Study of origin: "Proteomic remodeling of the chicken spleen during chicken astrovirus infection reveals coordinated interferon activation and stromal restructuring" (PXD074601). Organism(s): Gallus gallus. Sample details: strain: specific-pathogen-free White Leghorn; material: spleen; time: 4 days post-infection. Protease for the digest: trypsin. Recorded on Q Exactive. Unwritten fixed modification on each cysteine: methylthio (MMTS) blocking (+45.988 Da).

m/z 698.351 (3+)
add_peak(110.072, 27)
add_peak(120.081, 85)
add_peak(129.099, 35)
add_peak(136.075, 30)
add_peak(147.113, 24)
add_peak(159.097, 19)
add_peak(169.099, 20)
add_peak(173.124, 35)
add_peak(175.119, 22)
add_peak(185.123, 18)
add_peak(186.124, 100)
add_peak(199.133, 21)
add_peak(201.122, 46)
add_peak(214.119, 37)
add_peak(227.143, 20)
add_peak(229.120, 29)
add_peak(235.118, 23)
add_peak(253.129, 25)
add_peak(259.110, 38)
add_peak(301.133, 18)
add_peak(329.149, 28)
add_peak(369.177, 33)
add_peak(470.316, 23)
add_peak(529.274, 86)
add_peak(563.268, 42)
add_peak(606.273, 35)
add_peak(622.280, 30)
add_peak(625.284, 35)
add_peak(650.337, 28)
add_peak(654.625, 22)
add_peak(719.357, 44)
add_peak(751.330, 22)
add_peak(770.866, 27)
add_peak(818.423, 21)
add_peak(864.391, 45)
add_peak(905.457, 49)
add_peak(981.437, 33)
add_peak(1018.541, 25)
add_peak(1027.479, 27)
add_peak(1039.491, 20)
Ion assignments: 147.113 is y1 +K, 606.273 is y5, 719.357 is y6 +L, 818.423 is y7 +V, 905.457 is y8 +S, 1018.541 is y9 +L, 120.081 is F immonium
Hits:
1. ESQSKPGDFVLSVLTNEDK (confidence 90%)
Molecular formula: C90H145N23O34
Calculated mass: 2092.0324 Da
Cleavages seen: 6 of 18
Order taken from the database: E1-V10, T15-D18